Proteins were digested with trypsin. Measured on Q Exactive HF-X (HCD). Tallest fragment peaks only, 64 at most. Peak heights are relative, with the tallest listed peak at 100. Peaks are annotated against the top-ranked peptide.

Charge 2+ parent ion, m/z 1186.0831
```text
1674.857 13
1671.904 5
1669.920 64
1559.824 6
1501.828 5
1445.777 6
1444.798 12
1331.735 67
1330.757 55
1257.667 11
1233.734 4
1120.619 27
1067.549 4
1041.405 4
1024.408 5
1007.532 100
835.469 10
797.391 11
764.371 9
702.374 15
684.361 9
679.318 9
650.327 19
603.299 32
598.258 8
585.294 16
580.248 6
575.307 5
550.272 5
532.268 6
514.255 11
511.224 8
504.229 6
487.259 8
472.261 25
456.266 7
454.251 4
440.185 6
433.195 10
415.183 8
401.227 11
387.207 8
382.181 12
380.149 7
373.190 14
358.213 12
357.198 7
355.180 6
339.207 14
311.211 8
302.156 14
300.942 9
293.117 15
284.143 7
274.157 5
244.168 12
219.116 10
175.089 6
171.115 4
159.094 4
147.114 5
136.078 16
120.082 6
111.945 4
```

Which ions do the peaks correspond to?
| m/z | ion |
|---|---|
| 120.082 | Imm-F |
| 136.078 | Imm-Y |
| 147.114 | y1 |
| 219.116 | b2 |
| 244.168 | y2 |
| 293.117 | internal-YE |
| 358.213 | y3 |
| 380.149 | internal-YES |
| 382.181 | b3 |
| 440.185 | internal-FYE |
| 487.259 | y4 |
| 511.224 | b4 |
| 580.248 | b5-H2O |
| 598.258 | b5 |
| 650.327 | y5 |
| 679.318 | b6-H2O |
| 764.371 | internal-PLFYEN |
| 797.391 | y6 |
| 1007.532 | y8 |
| 1024.408 | b9-NH3 |
| 1120.619 | y9 |
| 1330.757 | y11 |
| 1444.798 | y12 |
| 1559.824 | y13 |
| 1674.857 | y14 |

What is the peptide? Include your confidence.
AFYESVDDNPILPLFYENPK
Chance of being right: 0.90